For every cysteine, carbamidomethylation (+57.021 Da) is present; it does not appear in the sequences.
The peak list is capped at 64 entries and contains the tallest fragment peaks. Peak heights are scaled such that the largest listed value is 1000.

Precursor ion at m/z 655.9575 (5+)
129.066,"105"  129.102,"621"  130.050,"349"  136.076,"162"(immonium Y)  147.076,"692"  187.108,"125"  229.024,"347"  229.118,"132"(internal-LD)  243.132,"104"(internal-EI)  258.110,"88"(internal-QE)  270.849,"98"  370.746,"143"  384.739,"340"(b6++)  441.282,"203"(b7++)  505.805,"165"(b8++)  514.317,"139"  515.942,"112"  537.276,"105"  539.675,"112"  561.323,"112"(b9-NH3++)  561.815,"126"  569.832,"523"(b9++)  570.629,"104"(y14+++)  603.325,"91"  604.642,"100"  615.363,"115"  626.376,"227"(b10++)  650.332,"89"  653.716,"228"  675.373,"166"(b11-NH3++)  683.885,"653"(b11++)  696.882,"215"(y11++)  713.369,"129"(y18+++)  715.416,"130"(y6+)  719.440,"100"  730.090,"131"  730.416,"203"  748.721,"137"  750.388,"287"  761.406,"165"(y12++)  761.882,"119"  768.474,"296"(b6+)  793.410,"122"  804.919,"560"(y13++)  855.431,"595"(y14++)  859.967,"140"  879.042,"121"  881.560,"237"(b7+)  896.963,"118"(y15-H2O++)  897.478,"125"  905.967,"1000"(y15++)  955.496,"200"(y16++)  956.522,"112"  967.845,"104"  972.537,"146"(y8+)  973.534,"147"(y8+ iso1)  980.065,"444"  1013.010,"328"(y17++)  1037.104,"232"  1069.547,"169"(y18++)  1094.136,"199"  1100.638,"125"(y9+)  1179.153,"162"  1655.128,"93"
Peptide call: KRIQEIIEQLDVTTSEYEKEKLNERLA (confidence 0.99)
Mods: none
Precursor mass error: +3.1 ppm
Intensity explained: 54%
Protein: 60 kDa heat shock protein, mitochondrial (HSPD1, P10809)
Taxon: Homo sapiens
Observed mass: 3274.751 Da
Residues the ladder does not order: K1-I6, Y17-E18, E20-K21, L22-A27

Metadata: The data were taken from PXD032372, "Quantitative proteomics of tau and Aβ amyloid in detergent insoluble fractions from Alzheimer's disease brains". Organism of origin: Homo sapiens. Sample details: material: frontal cortex; clinical group: Alzheimer's disease. The proteins underwent Lys-N digestion. Setup: Orbitrap Eclipse, HCD.